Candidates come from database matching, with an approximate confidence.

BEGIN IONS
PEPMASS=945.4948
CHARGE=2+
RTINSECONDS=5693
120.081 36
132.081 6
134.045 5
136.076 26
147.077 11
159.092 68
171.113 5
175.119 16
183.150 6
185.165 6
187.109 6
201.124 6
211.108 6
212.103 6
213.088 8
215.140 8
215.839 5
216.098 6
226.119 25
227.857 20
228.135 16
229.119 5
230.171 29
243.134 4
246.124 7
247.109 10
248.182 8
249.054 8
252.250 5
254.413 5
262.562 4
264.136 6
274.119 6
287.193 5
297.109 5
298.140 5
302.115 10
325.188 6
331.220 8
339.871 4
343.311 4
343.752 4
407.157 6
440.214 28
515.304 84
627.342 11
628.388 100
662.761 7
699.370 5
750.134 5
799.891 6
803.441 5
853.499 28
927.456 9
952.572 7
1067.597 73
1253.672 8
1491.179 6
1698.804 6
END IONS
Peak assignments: {"y1+ +D": 134.05, "y2+ +Y": 297.11, "b1+ +(+229.16)-G": 287.19, "b3+ +LD": 515.30, "b4+ +I": 628.39, "b6+ +PQ": 853.50, "b7+ +V": 952.57, "b8+ +D": 1067.60, "b9+ +W": 1253.67, "y3-H2O+": 407.16, "LD-CO internal": 201.12, "PQ internal": 226.12, "QV internal": 228.14, "LD internal": 229.12, "DW-CO internal": 274.12, "DW internal": 302.12, "PQV internal": 325.19, "PQVD internal": 440.21, "imm(Y)": 136.08, "imm(W)": 159.09, "cleaved tag": 230.17}
Potential peptides:
  (+229.16)-GLDIPQVDWIVQYD (confident)
Chemical formula: C85[13C]4H133N18[15N]O26
Bond coverage: 9 of 13
Species: Drosophila melanogaster
Observed mass: 1888.975 Da
Order not shown by the fragments: L2-D3, P5-Q6, I10-Q12

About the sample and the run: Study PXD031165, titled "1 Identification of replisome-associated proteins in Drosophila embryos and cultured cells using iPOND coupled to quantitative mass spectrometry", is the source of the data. Biological source: Drosophila melanogaster. Recorded for this sample: extract: iPOND streptavidin pull-down of EdU-labelled nascent chromatin; multiplexed conditions: EdU pulse and thymidine chase replicates. Digestion enzyme: trypsin. Fragmentation type: HCD.